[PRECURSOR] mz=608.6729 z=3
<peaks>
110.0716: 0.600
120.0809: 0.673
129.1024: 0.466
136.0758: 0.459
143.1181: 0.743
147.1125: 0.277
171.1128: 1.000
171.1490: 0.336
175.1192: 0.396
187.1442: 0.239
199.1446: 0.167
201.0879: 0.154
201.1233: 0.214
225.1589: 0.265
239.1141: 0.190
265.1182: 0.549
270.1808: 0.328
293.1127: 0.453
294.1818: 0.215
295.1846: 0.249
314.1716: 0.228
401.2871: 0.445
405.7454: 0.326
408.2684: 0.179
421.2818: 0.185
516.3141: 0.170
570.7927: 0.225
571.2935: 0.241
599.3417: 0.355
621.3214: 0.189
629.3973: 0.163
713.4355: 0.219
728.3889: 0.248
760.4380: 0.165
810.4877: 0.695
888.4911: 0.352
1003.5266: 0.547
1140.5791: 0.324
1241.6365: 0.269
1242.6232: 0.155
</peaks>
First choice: VAVVTLTHDQMIDLLR - 99%
Calculated mass: 1822.9975 Da
Matched intensity: 54%
Bonds covered: 12 of 15
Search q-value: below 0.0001
Protein's organism: Homo sapiens
Observed mass: 1822.997 Da
Order taken from the database: V1-A2, T5-L6
Explained peaks: b2 at 171.1128, a2 at 143.1181, imm. H at 110.0716, y8 at 1003.5266, y3 at 401.2871, y1 at 175.1192, y7 at 888.4911, int. VV-CO at 171.1490, b3 at 270.1808, y9 at 1140.5791, y10 at 1241.6365, y12^2+ at 728.3889, y9^2+ isotope at 571.2935, y9^2+ at 570.7927, int. VT at 201.1233, int. TH at 239.1141, y10^2+ at 621.3214, y4 at 516.3141, int. VV at 199.1446, y6 at 760.4380, y5 at 629.3973

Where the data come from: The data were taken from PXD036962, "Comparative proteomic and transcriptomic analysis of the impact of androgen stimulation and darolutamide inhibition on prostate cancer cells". Species of origin: Homo sapiens. Experimental condition: strain: VCaP; material: prostate cancer cell line. Proteolytic enzyme: trypsin. Mass spectrometer Q Exactive Plus, fragmentation HCD.